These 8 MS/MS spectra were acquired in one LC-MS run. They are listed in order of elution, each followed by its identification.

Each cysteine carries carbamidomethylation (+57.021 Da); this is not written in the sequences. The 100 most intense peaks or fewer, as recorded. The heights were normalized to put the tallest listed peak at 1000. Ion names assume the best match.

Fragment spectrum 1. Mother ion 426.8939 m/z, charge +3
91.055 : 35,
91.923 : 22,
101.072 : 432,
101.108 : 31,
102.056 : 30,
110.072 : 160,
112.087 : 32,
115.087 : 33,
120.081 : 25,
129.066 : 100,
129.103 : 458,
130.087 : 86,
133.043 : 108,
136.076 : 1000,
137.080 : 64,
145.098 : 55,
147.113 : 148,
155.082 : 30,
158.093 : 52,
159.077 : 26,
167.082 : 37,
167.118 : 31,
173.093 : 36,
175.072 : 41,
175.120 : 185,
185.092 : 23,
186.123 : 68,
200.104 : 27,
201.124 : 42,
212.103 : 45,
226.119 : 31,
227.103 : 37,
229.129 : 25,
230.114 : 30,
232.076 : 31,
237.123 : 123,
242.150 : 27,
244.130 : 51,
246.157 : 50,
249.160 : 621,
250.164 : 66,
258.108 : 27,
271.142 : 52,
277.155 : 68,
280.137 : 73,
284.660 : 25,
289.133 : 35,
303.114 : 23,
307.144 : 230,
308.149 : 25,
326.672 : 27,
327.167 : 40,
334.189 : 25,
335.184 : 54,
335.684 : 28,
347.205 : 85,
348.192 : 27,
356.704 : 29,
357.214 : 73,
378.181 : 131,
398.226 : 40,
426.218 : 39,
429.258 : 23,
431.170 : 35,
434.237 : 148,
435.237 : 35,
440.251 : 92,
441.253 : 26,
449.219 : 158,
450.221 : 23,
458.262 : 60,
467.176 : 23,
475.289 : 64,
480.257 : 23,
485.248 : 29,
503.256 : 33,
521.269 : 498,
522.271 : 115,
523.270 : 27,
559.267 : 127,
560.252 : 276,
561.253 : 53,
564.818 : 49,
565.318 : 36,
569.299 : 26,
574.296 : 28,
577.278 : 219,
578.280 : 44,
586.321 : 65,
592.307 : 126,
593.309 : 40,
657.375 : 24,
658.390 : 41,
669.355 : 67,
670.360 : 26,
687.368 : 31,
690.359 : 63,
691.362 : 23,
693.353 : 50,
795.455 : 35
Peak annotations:
* 175.120 = y1 +R
* 246.157 = y2 +A
* 347.205 = y3 +T
* 434.237 = y4 +S
* 521.269 = y5 +S
* 592.307 = y6 +A
* 693.353 = y7 +T
* 244.130 = b2 +KD
* 357.214 = b3 +L
* 458.262 = b4 +T
* 586.321 = b5 +Q
* 687.368 = b6 +T
* 158.093 = y1-17
* 229.129 = y2-17
* 503.256 = y5-18
* 574.296 = y6-18
* 226.119 = b2-18
* 227.103 = b2-17
* 440.251 = b4-18
* 569.299 = b5-17
* 284.660 = b5-18^2
* 669.355 = b6-18
* 335.184 = b6-18^2
* 101.108 = a1
* 101.072 = imm Q
* 112.087 = imm R-17
* 335.684 = b6-18^2+i
* 435.237 = y4+i
* 441.253 = b4-18+i
* 522.271 = y5+i
* 523.270 = y5+2i
* 593.309 = y6+i
* 670.360 = b6-18+i
Putative IDs: {"KDLTQTASSTAR": 0.99}
Monoisotopic mass: 1277.6575 Da
Organism: Mus musculus
Order not fixed by the main ion series: K1-D2

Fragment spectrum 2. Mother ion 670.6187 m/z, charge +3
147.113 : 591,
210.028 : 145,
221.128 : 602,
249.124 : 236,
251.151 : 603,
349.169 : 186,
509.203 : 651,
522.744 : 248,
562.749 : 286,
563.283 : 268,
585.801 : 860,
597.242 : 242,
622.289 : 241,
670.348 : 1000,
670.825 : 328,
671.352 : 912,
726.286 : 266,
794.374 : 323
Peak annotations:
* 147.113 = y1 +K
* 349.169 = y3 +SD
* 509.203 = y4 +C
* 622.289 = y5 +I
* 794.374 = y7 +TA
* 251.151 = b2 +HL
* 597.242 = b5 +DAC
* 726.286 = b6 +E
Putative IDs: {"HLDACETM(+15.99)GNATAICSDK": 0.90}
Monoisotopic mass: 2008.8289 Da
Order not fixed by the main ion series: H1-L2, D3-C5, T7-A11, T12-A13, S16-D17

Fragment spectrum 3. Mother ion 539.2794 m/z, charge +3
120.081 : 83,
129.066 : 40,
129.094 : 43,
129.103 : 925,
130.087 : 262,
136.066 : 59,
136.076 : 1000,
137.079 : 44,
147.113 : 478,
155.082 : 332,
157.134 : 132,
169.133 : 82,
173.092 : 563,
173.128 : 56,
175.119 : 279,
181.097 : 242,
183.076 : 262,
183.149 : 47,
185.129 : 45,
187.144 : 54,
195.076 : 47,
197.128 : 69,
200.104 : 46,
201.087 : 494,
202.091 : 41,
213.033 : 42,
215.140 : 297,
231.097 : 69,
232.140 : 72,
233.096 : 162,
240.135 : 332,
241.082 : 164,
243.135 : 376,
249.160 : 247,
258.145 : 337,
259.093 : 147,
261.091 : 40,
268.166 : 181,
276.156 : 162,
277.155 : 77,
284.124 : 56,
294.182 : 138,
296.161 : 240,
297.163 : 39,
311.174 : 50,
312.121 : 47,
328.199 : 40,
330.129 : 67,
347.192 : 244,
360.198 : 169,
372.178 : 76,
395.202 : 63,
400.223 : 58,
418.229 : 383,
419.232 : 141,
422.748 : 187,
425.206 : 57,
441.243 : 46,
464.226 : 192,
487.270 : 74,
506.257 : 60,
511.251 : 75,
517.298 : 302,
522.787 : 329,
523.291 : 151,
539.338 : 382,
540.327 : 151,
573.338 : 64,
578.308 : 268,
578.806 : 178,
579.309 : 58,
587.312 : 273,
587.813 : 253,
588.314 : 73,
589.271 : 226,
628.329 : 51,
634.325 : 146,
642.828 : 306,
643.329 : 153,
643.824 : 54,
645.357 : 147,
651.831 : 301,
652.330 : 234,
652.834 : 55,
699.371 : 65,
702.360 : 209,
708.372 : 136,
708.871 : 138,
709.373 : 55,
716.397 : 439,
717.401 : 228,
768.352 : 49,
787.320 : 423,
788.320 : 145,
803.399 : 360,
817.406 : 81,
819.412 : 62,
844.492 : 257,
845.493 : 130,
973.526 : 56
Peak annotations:
* 147.113 = y1 +K
* 276.156 = y2 +E
* 347.192 = y3 +A
* 418.229 = y4 +A
* 517.298 = y5 +V
* 645.357 = y6 +Q
* 716.397 = y7 +A
* 844.492 = y8 +K
* 422.748 = y8^2
* 973.526 = y9 +E
* 487.270 = y9^2
* 522.787 = y10^2 +A
* 587.312 = y11^2 +E
* 651.831 = y12^2 +E
* 708.372 = y13^2 +L
* 201.087 = b2 +EA
* 129.103 = y1-18
* 130.087 = y1-17
* 258.145 = y2-18
* 400.223 = y4-18
* 628.329 = y6-17
* 699.371 = y7-17
* 578.308 = y11-18^2
* 642.828 = y12-18^2
* 183.076 = b2-18
* 296.161 = b3-18
* 425.206 = b4-18
* 173.092 = a2
* 157.134 = int. AL-28
* 185.129 = int. AL
* 200.104 = int. AQ
* 215.140 = int. LE-28
* 231.097 = int. EE-28
* 241.082 = int. EE-18
* 243.135 = int. LE
* 259.093 = int. EE
* 312.121 = int. EEA-18
* 328.199 = int. KAQ
* 330.129 = int. EEA
* 372.178 = int. LEE
* 202.091 = b2+i
* 297.163 = b3-18+i
* 419.232 = y4+i
* 523.291 = y10^2+i
* 578.806 = y11-18^2+i
* 579.309 = y11-18^2+2i
* 587.813 = y11^2+i
* 588.314 = y11^2+2i
* 643.329 = y12-18^2+i
* 652.330 = y12^2+i
* 652.834 = y12^2+2i
* 708.871 = y13^2+i
* 709.373 = y13^2+2i
* 717.401 = y7+i
* 845.493 = y8+i
Putative IDs: {"EALEEAEKAQVAAEK": 0.99}
Monoisotopic mass: 1614.8101 Da
Organism: Mus musculus
Order not fixed by the main ion series: E1-A2

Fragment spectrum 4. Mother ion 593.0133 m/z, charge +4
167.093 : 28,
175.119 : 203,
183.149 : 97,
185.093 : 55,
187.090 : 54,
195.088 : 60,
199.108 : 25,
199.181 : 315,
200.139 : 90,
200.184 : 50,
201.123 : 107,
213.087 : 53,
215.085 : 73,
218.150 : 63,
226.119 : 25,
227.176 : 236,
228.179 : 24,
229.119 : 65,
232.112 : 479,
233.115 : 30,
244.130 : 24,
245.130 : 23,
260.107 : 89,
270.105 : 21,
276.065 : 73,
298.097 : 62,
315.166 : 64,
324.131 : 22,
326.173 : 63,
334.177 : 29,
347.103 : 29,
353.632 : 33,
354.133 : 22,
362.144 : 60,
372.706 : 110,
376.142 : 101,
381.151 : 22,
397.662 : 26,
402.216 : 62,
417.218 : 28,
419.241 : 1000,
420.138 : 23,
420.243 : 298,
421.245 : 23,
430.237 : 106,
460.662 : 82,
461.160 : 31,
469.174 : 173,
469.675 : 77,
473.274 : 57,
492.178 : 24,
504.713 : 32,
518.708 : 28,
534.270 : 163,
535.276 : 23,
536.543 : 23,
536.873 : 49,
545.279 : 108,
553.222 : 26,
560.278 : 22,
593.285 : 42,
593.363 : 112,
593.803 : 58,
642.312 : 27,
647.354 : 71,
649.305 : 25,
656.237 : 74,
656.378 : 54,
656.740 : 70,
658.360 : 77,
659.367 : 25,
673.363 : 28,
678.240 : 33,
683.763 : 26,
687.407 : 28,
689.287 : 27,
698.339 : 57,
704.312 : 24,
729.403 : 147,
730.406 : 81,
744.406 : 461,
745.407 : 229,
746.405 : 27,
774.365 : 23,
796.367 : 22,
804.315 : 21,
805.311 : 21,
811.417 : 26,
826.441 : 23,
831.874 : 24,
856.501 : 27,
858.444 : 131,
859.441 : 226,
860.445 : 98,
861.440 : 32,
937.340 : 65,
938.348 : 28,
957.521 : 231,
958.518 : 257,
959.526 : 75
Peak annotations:
* 175.119 = y1 +R
* 419.241 = y3 +PF
* 534.270 = y4 +D
* 647.354 = y5 +L
* 744.406 = y6 +P
* 372.706 = y6^2
* 859.441 = y7 +D
* 774.365 = y13^2
* 260.107 = b2 +CV
* 420.138 = b3 +C
* 376.142 = b6^2 +HGH
* 937.340 = b8 +AD
* 469.174 = b8^2
* 518.708 = b9^2 +V
* 656.237 = b11^2 +CD
* 402.216 = y3-17
* 232.112 = a2
* 167.093 = int. HG-28
* 185.093 = int. DP-28
* 195.088 = int. HG
* 200.139 = int. AK
* 201.123 = int. LD-28
* 213.087 = int. DP
* 229.119 = int. LD
* 244.130 = int. KD
* 245.130 = int. PF
* 276.065 = int. CD
* 298.097 = int. CH
* 315.166 = int. DAK
* 324.131 = int. HAD
* 326.173 = int. DPL
* 347.103 = int. CDA
* 381.151 = int. GHAD
* 492.178 = int. CHGH
* 233.115 = a2+i
* 420.243 = y3+i
* 421.245 = y3+2i
* 469.675 = b8^2+i
* 535.276 = y4+i
* 656.740 = b11^2+i
* 745.407 = y6+i
* 746.405 = y6+2i
* 860.445 = y7+i
* 938.348 = b8+i
Putative IDs: {"CVCHGHADVCDAKDPLDPFR": 0.99}
Monoisotopic mass: 2368.0147 Da
Organism: Mus musculus
Order not fixed by the main ion series: C1-V2, H4-H6, C10-D11, A12-K13, P18-F19

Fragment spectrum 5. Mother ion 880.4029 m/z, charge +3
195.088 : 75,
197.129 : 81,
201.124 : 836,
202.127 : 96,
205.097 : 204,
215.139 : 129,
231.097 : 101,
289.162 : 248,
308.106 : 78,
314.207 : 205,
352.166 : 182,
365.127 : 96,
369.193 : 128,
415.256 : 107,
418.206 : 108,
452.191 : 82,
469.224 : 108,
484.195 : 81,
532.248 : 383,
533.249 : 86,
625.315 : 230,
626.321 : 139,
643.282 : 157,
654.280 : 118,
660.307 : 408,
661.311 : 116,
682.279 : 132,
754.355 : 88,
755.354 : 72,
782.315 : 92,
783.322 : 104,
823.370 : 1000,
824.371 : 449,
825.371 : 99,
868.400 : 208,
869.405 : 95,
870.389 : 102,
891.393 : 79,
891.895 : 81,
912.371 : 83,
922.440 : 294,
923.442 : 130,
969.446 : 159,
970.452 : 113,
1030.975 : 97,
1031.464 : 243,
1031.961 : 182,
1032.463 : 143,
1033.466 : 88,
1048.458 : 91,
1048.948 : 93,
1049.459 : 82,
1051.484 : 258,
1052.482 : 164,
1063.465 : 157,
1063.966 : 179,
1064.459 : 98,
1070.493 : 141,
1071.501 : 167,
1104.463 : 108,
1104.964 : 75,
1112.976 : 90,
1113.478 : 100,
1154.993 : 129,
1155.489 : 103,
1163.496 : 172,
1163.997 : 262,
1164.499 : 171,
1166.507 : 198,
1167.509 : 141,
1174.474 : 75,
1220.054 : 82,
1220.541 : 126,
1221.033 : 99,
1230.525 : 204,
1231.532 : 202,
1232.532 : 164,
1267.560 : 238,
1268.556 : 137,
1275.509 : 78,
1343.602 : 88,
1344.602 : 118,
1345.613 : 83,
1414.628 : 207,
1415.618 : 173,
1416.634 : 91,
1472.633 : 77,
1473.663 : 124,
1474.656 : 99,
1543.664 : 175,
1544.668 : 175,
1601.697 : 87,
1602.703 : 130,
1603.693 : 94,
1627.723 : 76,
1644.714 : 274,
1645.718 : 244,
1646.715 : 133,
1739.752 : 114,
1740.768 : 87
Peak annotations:
* 289.162 = y2 +NR
* 418.206 = y3 +E
* 532.248 = y4 +N
* 660.307 = y5 +Q
* 823.370 = y6 +Y
* 922.440 = y7 +V
* 1051.484 = y8 +E
* 1166.507 = y9 +D
* 1267.560 = y10 +T
* 1414.628 = y11 +F
* 1543.664 = y12 +E
* 1644.714 = y13 +T
* 891.393 = y14^2 +H
* 1048.458 = y18^2
* 1112.976 = y19^2 +E
* 1163.496 = y20^2 +T
* 1220.054 = y21^2 +L
* 201.124 = b2 +SL
* 314.207 = b3 +L
* 415.256 = b4 +T
* 643.282 = y5-17
* 1104.463 = y19-17^2
* 1154.993 = y20-17^2
* 195.088 = int. GH
* 197.129 = int. LT-18
* 215.139 = int. LT
* 231.097 = int. TE
* 202.127 = b2+i
* 533.249 = y4+i
* 661.311 = y5+i
* 824.371 = y6+i
* 825.371 = y6+2i
* 891.895 = y14^2+i
* 923.442 = y7+i
* 1052.482 = y8+i
* 1104.964 = y19-17^2+i
* 1113.478 = y19^2+i
* 1155.489 = y20-17^2+i
* 1163.997 = y20^2+i
* 1164.499 = y20^2+2i
* 1167.509 = y9+i
* 1268.556 = y10+i
* 1544.668 = y12+i
* 1645.718 = y13+i
* 1646.715 = y13+2i
Putative IDs: {"SLLTEADAGHTEFTDEVYQNENR": 0.99}
Monoisotopic mass: 2638.1783 Da
Organism: Mus musculus
Order not fixed by the main ion series: S1-L2, A6-G9, N22-R23

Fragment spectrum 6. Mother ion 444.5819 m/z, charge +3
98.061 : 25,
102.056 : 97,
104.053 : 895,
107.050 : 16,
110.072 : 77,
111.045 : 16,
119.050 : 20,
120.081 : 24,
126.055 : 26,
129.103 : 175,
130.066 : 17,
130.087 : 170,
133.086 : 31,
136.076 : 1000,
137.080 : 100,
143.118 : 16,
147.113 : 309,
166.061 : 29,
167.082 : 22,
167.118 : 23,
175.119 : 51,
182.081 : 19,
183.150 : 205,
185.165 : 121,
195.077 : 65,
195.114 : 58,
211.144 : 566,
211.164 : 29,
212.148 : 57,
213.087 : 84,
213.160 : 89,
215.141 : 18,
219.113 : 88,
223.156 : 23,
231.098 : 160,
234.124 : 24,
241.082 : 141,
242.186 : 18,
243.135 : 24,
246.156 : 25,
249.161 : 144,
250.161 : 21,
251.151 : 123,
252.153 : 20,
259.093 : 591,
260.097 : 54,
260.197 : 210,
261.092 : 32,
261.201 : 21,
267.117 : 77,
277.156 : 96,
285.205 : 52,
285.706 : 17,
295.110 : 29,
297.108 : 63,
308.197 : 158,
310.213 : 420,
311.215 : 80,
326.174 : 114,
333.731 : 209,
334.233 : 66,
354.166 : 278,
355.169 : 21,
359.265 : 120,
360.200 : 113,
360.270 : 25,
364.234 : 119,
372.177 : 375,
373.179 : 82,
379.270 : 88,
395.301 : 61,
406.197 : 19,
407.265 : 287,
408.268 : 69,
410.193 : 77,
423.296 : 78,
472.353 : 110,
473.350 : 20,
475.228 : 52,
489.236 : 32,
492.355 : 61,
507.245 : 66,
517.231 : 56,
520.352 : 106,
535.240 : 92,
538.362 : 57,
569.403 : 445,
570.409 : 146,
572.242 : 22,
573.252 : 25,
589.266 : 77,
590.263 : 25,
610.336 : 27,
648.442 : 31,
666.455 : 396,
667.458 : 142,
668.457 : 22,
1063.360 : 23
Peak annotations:
* 147.113 = y1 +K
* 260.197 = y2 +I
* 359.265 = y3 +V
* 472.353 = y4 +L
* 569.403 = y5 +P
* 285.205 = y5^2
* 666.455 = y6 +P
* 333.731 = y6^2
* 259.093 = b2 +EE
* 372.177 = b3 +L
* 535.240 = b4 +Y
* 129.103 = y1-18
* 130.087 = y1-17
* 242.186 = y2-18
* 241.082 = b2-18
* 354.166 = b3-18
* 517.231 = b4-18
* 102.056 = a1
* 231.098 = a2
* 507.245 = a4
* 167.118 = int. PP-28
* 183.150 = int. PL-28
* 185.165 = int. LV-28
* 195.114 = int. PP
* 211.144 = int. PL
* 213.160 = int. LV
* 215.141 = int. EL-28
* 243.135 = int. EL
* 249.161 = int. LY-28
* 267.117 = int. YM-28
* 277.156 = int. LY
* 295.110 = int. YM
* 308.197 = int. PPL
* 310.213 = int. PLV
* 406.197 = int. ELY
* 407.265 = int. PPLV
* 423.296 = int. PLVI
* 520.352 = int. PPLVI
* 104.053 = imm M
* 136.076 = imm Y
* 137.080 = imm Y+i
* 212.148 = int. PL+i
* 260.097 = b2+i
* 261.201 = y2+i
* 285.706 = y5^2+i
* 311.215 = int. PLV+i
* 334.233 = y6^2+i
* 355.169 = b3-18+i
* 360.270 = y3+i
* 373.179 = b3+i
* 408.268 = int. PPLV+i
* 570.409 = y5+i
* 667.458 = y6+i
* 668.457 = y6+2i
Putative IDs: {"EELYMPPLVIK": 0.99}
Monoisotopic mass: 1330.7207 Da
Organism: Mus musculus
Order not fixed by the main ion series: none

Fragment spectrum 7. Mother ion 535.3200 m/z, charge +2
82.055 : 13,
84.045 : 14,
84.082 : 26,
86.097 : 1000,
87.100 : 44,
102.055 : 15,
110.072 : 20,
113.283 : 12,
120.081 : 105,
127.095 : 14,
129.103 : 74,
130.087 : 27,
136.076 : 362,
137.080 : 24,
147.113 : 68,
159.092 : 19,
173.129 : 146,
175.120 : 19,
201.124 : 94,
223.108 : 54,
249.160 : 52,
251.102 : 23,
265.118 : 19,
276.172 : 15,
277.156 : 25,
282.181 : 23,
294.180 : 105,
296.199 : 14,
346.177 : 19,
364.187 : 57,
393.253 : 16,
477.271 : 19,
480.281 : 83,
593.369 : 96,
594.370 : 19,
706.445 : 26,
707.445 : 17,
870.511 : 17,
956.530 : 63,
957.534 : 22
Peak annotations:
* 147.113 = y1 +K
* 294.180 = y2 +F
* 393.253 = y3 +V
* 480.281 = y4 +S
* 593.369 = y5 +L
* 706.445 = y6 +L
* 956.530 = y8 +SY
* 201.124 = b2 +IS
* 364.187 = b3 +Y
* 477.271 = b4 +L
* 129.103 = y1-18
* 130.087 = y1-17
* 276.172 = y2-18
* 277.156 = y2-17
* 346.177 = b3-18
* 173.129 = a2
* 223.108 = int. SY-28
* 251.102 = int. SY
* 84.082 = imm K-17
* 86.097 = imm L/I
* 120.081 = imm F
* 136.076 = imm Y
* 87.100 = imm L/I+i
* 137.080 = imm Y+i
* 594.370 = y5+i
* 707.445 = y6+i
* 957.534 = y8+i
Putative IDs: {"ISYLLSVFK": 0.99}
Monoisotopic mass: 1068.6219 Da
Organism: Mus musculus
Order not fixed by the main ion series: none

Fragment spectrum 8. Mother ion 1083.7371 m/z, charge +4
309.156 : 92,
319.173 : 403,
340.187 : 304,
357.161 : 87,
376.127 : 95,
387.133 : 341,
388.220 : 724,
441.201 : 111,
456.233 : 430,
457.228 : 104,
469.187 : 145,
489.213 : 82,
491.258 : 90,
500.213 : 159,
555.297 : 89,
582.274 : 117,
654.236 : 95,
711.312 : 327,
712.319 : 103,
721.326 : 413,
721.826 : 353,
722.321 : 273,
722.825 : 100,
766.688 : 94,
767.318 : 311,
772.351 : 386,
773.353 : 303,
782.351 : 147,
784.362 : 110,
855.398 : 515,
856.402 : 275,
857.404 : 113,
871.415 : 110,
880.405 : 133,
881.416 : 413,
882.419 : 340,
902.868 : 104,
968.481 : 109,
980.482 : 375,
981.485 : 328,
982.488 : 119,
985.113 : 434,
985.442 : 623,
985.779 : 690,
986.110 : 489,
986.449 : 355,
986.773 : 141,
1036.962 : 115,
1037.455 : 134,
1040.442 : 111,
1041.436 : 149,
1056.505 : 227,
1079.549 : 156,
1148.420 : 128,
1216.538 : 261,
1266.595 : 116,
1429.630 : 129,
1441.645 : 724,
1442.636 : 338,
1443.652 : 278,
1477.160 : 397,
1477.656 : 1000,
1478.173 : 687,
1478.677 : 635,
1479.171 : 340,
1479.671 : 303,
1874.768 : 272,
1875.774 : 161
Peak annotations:
* 319.173 = y3 +SGR
* 456.233 = y4 +H
* 555.297 = y5 +V
* 772.351 = y7 +GC
* 871.415 = y8 +V
* 1056.505 = y10 +GQ
* 1216.538 = y11 +C
* 1441.645 = y13 +PQ
* 721.326 = y13^2
* 1874.768 = y17
* 1036.962 = y19^2 +VV
* 1477.160 = y27^2
* 985.113 = y27^3
* 489.213 = b4
* 767.318 = b6 +FM
* 880.405 = b7 +L
* 1040.442 = b8 +C
* 309.156 = int. PPN
* 340.187 = int. PEL
* 376.127 = int. SCQ
* 387.133 = int. CPE
* 469.187 = int. PPNC
* 582.274 = int. PPNCI
* 711.312 = int. PPNCIE
* 712.319 = int. PPNCIE+i
* 721.826 = y13^2+i
* 722.321 = y13^2+2i
* 722.825 = y13^2+3i
* 773.353 = y7+i
* 985.442 = y27^3+i
* 985.779 = y27^3+2i
* 986.110 = y27^3+3i
* 1037.455 = y19^2+i
* 1442.636 = y13+i
* 1443.652 = y13+2i
* 1477.656 = y27^2+i
* 1875.774 = y17+i
Putative IDs: {"ISCQFMLCPELPPNCIEAVVVADSCPQCGQVGCVHSGR": 0.90}
Monoisotopic mass: 4330.9183 Da
Organism: Mus musculus
Order not fixed by the main ion series: I1-Q4, F5-M6, P9-L11, P12-V19, A22-C25, P26-Q27, G29-Q30, G32-C33, S36-R38

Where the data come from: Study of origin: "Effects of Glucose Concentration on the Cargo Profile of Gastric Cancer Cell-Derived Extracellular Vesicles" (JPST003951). Sample origin: Mus musculus. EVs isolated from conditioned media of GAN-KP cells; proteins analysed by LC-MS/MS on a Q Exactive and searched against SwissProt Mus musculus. Conditions of this sample: strain: GAN-KP gastric cancer cells; material: extracellular vesicles from conditioned medium. Proteolysis was carried out with trypsin. Which instrument? Q Exactive.